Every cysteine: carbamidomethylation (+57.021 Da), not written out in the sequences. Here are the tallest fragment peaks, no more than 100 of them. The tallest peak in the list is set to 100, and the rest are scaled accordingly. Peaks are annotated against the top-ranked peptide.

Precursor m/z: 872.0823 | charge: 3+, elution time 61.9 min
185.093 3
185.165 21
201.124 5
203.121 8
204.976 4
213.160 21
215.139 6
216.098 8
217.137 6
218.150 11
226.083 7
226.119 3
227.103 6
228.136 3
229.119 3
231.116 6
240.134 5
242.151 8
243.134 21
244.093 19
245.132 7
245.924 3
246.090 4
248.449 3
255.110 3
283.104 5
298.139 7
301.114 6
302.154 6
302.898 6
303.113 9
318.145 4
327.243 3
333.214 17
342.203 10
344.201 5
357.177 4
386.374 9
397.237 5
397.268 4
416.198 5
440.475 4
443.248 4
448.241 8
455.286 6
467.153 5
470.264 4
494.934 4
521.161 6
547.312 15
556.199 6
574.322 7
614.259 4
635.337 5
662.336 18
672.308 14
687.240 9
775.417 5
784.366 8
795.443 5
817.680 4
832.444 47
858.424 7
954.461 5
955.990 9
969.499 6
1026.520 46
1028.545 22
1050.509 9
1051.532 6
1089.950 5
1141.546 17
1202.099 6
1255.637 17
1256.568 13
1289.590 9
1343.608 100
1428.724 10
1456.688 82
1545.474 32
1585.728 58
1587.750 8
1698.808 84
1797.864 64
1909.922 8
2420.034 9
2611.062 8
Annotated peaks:
ion	m/z
y3 +SVK	333.214
y4 +D	448.241
y5 +V	547.312
y6 +D	662.336
y7 +I	775.417
y8 +G	832.444
y9 +H	969.499
y10 +G	1026.520
y11 +D	1141.546
y12 +D	1256.568
y13 +S	1343.608
y13++	672.308
y14 +I	1456.688
y15 +E	1585.728
y16 +I	1698.808
y17 +V	1797.864
y18++ +I	955.990
y15-H2O++	784.366
b3-H2O	255.110
b6-NH3	556.199
b7-NH3	687.240
int IV-CO	185.165
int IS	201.124
int IV	213.160
int IE-CO	215.139
int NE-CO	216.098
int MI-CO	217.137
int NE-H2O	226.083
int ID	229.119
int IE	243.134
int NE	244.093
int MI	245.132
int NM	246.090
int NEG-H2O	283.104
int NEG	301.114
int GNM	303.113
int VIE	342.203
int MIV	344.201
int GNMI	416.198
int IEIS	443.248
int IVIE	455.286
Assignment: ASNEGNMIVIEISDDGHGIDVDSVK (prob. 99%)
Calculated monoisotopic mass: 2613.2228 Da | Cleavages seen: 16 of 24 | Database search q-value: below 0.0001 | Precursor neutral mass: 2613.225 Da | Order taken from the database: A1-M7, S23-K25

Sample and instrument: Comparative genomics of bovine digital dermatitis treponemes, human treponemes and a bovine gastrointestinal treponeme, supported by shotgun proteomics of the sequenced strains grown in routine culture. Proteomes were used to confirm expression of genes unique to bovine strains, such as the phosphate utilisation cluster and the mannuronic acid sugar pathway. Experimental condition: organism: Treponema phagedenis; material: cell pellet. The digesting enzyme was trypsin. Spectra from Q Exactive.